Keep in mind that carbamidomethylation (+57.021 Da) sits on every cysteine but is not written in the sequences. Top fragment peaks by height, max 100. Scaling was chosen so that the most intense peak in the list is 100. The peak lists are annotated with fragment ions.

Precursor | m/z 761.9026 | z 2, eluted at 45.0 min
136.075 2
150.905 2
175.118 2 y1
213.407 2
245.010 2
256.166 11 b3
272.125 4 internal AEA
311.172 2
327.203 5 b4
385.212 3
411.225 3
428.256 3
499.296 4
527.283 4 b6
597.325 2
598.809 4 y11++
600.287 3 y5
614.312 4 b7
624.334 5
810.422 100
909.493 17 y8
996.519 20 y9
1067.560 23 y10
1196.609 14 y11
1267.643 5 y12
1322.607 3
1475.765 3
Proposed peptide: AALAEASVPLSNSHR - almost certain
Formula: C64H107N21O22
Theoretical neutral mass: 1521.7900 Da
Precursor error: +0.5 ppm
Explained intensity: 46%
From protein: GA-binding protein subunit beta-2 (GABPB2, Q8TAK5)
Protein's organism: Homo sapiens
Measured neutral mass: 1521.791 Da
Order not shown by the fragments: A1-L3, V8-L10, S11-H14

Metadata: The sample is from Homo sapiens. Spectra were acquired by HCD fragmentation.